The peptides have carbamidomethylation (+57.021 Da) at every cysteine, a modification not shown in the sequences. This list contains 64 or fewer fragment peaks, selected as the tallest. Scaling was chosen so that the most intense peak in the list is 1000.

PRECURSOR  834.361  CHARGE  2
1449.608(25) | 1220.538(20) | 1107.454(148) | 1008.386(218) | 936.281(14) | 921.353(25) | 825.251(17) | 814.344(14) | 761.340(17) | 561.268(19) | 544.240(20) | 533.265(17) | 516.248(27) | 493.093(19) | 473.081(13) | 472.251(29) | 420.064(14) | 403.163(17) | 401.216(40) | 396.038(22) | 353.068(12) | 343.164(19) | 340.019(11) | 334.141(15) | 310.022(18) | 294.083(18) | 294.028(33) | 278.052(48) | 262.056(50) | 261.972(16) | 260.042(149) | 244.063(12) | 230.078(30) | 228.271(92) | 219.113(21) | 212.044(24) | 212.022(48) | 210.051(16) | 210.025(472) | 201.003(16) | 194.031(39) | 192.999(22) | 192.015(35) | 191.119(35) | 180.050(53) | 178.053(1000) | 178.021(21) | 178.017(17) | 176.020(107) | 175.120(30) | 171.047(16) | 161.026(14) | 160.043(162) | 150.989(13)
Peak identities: 175.120 -> y1 +R, 401.216 -> y3 +PE, 472.251 -> y4 +A, 921.353 -> y7 +CCE, 1008.386 -> y8 +S, 1107.454 -> y9 +V, 1220.538 -> y10 +L, 1449.608 -> y12 +DN, 219.113 -> b2 +AF, 334.141 -> b3 +D, 561.268 -> b5 +NL, 544.240 -> b5-NH3, 191.119 -> a2
Sequence: AFDNLVSCCEAPER (secure)
Modifications: only the fixed ones | Elemental formula: C68H106N20O25S2 | Calculated monoisotopic mass: 1666.7079 Da | Bonds covered: 9 of 13 | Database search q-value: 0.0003 | Neutral mass: 1666.707 Da

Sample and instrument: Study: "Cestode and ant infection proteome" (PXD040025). Biological source: Temnothorax nylanderi. Digest: trypsin. Spectra were acquired by HCD fragmentation; the instrument was Q Exactive HF.